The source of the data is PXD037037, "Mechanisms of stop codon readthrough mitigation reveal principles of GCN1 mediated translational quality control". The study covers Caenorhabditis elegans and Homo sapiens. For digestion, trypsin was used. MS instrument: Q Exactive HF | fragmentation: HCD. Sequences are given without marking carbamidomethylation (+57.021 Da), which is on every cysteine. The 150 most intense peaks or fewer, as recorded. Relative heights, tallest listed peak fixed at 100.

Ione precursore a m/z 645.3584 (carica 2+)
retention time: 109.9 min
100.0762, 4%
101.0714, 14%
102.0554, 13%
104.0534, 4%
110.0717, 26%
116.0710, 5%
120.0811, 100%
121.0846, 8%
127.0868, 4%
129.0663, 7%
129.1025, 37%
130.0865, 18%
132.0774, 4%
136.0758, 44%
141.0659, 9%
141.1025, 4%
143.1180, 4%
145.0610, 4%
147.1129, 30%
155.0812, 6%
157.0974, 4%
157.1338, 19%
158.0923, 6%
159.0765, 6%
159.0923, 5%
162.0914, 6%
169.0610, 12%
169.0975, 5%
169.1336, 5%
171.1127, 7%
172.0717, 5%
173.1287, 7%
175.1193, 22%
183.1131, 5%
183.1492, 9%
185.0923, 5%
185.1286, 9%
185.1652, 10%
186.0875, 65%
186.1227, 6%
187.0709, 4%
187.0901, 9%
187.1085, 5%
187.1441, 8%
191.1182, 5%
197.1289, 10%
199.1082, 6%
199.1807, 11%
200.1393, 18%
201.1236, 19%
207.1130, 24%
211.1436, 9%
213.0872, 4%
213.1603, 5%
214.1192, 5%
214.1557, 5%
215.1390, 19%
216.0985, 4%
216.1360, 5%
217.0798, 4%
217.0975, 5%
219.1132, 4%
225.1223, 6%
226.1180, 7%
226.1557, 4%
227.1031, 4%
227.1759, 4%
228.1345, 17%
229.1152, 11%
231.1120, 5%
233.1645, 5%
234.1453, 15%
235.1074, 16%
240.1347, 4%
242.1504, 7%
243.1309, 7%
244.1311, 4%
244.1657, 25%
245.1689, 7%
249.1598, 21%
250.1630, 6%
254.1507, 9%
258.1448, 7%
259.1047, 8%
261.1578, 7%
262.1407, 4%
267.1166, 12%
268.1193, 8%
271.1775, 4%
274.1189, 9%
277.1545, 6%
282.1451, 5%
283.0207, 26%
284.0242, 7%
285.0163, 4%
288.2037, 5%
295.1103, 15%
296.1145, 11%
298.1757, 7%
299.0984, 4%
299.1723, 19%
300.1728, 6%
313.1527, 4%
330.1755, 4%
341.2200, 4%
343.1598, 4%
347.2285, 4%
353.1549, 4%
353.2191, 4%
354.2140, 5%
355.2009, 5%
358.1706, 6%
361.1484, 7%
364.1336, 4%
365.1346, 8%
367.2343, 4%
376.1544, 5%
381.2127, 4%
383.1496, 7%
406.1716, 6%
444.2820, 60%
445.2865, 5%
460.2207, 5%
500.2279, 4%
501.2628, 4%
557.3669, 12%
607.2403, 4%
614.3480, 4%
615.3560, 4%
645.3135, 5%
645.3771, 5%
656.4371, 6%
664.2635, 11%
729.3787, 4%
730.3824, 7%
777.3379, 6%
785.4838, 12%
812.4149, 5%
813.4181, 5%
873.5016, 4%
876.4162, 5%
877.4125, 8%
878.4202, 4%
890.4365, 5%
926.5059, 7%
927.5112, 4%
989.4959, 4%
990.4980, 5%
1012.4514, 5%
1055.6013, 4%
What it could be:
1. FSGNVEVLPLSK (99%)
Modifications: none; Chemical formula: C59H96N14O18; Cleavages seen: 9 of 11; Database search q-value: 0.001; Source protein: Transmembrane protein 70 homolog, mitochondrial (CELE_F32D8.5, Q9U3H0); Precursor neutral mass: 1288.702 Da; Residues the ladder does not order: F1-S2, G3-N4
Annotation: 147.1129 [y1], 234.1453 [y2], 347.2285 [y3], 444.2820 [y4], 557.3669 [y5], 656.4371 [y6], 785.4838 [y7], 1055.6013 [y10], 235.1074 [b2], 406.1716 [b4], 129.1025 [y1-H2O], 130.0865 [y1-NH3], 216.1360 [y2-H2O], 217.0975 [b2-H2O], 274.1189 [b3-H2O], 207.1130 [a2], 259.1047 [int(SGN)], 298.1757 [int(PLS)], 343.1598 [int(NVE)], 358.1706 [int(SGNV)], 102.0554 [immonium E], 120.0811 [immonium F], 121.0846 [immonium F M+1], 445.2865 [y4 M+1]
Probably co-isolated: ANLLM[+15.9949]DLEQPK (2+, m/z 644.34): 186.0875 [b2], 244.1657 [y2], 299.1723 [b3], 614.3480 [y5], 729.3787 [y6], 876.4162 [y7], 989.4959 [y8]